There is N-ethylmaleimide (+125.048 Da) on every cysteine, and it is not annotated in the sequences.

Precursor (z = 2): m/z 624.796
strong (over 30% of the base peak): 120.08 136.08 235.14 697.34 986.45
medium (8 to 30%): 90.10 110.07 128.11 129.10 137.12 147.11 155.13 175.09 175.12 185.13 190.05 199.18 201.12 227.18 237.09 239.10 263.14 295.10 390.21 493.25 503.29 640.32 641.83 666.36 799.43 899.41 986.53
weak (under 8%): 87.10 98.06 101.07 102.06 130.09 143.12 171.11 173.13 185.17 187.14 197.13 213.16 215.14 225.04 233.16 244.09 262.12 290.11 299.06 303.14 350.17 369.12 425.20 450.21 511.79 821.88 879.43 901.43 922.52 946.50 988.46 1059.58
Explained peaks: 175.12 -> y1 +R; 493.25 -> y5; 640.32 -> y6 +F; 697.34 -> y7 +G; 899.41 -> y8 +W[Oxidation]; 450.21 -> y8^2; 986.45 -> y9 +S; 263.14 -> b2 +VY; 350.17 -> b3 +S; 235.14 -> a2; 262.12 -> int. GFG; 290.11 -> int. SW[Oxidation]; 120.08 -> F immonium; 136.08 -> Y immonium
Best hit: VYSW[Oxidation]GFGGFGR (high, 90%)
Calculated monoisotopic mass: 1247.5724 Da
Backbone bonds with an ion: 6 of 10
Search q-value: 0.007
From protein: CG9135 protein (Dmel\CG9135, Q9VMI5)
Species: Drosophila melanogaster
Neutral mass: 1247.577 Da

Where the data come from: Sample: Drosophila melanogaster. The sample: strain: S2R+; material: cells; silac mix: Hakai knockdown (heavy) vs lacZ control knockdown (light), forward. Protein cleavage by trypsin. Setup: Q Exactive Plus, HCD.